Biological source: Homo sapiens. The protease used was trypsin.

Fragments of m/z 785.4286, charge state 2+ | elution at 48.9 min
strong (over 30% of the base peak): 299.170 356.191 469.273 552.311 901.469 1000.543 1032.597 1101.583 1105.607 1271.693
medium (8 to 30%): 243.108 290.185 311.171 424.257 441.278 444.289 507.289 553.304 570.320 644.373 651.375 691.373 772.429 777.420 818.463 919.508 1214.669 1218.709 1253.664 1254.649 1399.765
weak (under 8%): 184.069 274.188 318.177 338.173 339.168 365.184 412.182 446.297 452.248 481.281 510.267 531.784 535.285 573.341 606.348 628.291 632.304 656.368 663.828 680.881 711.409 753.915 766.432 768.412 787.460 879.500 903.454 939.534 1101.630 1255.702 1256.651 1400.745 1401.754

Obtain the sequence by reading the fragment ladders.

The precursor appears at m/z 785.4286 with charge 2+; its neutral mass is 1568.843 Da.

y ladder, starting at 19.018 for water plus a proton, read from the C-terminus:
y2 274.188: +255.170 = maybe R + V; order not shown
y4 444.289: +170.101 = maybe A + V, or G + L/I; order not shown
y5 573.341: +129.052 = E
y6 644.373: +71.032 = A
y7 772.429: +128.056 = Q
y8 901.469: +129.040 = E
y9 1000.543: +99.074 = V
y10 1101.583: +101.040 = T
y11 1214.669: +113.086 = L/I
y12 1271.693: +57.024 = G
y13 1399.765: +128.072 = Q
Last y ion to MH+: 170.08 = L/I with the terminal +57.02

b fragments, read from the N-terminus, starting with one proton (1.007):
b ion 299.170: +298.163 = residues left unassigned
b ion 356.191: +57.021 = G
b ion 469.273: +113.082 = L/I
b ion 570.320: +101.047 = T

Putting the steps together: (+57.02)-LQGLTVEQAE{170.101}{255.170}. This is not a full sequence. L is written for L/I.

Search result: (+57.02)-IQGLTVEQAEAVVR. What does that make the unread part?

AV accounts for the 170.101 gap (calc. 170.106).
VR accounts for the 255.170 gap (calc. 255.170).
Its calculated mass is 1568.852 Da, and the precursor gives 1568.843.

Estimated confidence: fairly high, 85%
Fragment assignments:
- 274.188: y(2)
- 299.170: b(2)
- 339.168: b(3)-NH3
- 356.191: b(3)
- 441.278: a(4)
- 444.289: y(4)
- 452.248: b(4)-NH3
- 469.273: b(4)
- 552.311: b(5)-H2O
- 553.304: b(5)-NH3
- 570.320: b(5)
- 573.341: y(5)
- 644.373: y(6)
- 651.375: b(6)-H2O
- 691.373: y(13)-H2O^2
- 772.429: y(7)
- 901.469: y(8)
- 1000.543: y(9)
- 1101.583: y(10)
- 1214.669: y(11)
- 1253.664: y(12)-H2O
- 1254.649: y(12)-NH3
- 1271.693: y(12)
- 1399.765: y(13)